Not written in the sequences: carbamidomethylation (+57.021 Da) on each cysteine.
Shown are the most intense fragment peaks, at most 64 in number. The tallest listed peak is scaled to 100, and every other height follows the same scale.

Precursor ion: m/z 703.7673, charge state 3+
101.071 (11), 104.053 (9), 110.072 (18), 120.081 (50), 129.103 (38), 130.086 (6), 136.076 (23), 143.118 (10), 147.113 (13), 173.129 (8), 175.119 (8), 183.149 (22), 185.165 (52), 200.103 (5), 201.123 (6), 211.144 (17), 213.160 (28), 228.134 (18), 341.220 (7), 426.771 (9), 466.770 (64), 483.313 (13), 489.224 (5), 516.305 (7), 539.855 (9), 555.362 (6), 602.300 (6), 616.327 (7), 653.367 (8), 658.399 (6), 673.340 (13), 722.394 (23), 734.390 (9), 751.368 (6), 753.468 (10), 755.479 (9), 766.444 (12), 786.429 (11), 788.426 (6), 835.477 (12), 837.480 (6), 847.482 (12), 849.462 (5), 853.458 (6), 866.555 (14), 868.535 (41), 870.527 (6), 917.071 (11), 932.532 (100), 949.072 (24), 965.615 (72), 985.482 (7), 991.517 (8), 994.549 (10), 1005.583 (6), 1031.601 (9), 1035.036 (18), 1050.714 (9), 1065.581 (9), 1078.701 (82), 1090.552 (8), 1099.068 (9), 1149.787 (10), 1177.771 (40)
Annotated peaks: 147.113 y1+ +K; 722.394 y6+; 835.477 y7+ +I; 932.532 y8+ +P; 466.770 y8++; 1031.601 y9+ +V; 516.305 y9++; 949.072 y17++; 213.160 b2+ +VL; 755.479 b7+; 426.771 b8++ +P; 965.615 b9+ +I; 483.313 b9++; 1078.701 b10+ +I; 539.855 b10++; 1177.771 b11+ +V; 129.103 y1-H2O+; 130.086 y1-NH3+; 658.399 y6-CH4SO+; 868.535 y8-CH4SO+; 917.071 y17-CH4SO++; 185.165 a2+; 173.129 LS-CO internal; 183.149 PI-CO internal; 201.123 LS internal; 211.144 PI internal; 489.224 PIMM[+15.9949] internal; 673.340 PIMM[+15.9949]LA internal; 104.053 imm(M)
Candidate: VLSSIRVPIIVPIMM[+15.9949]LAIK (fair); or VLSSIRVPIIVPIM[+15.9949]MLAIK (speculative)
Observed mass: 2108.280 Da

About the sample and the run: Source species: Homo sapiens. Conditions of this sample: extract: K-GG peptide immunoprecipitation; treatment: none. Digestion: trypsin. The experiment used HCD for fragmentation.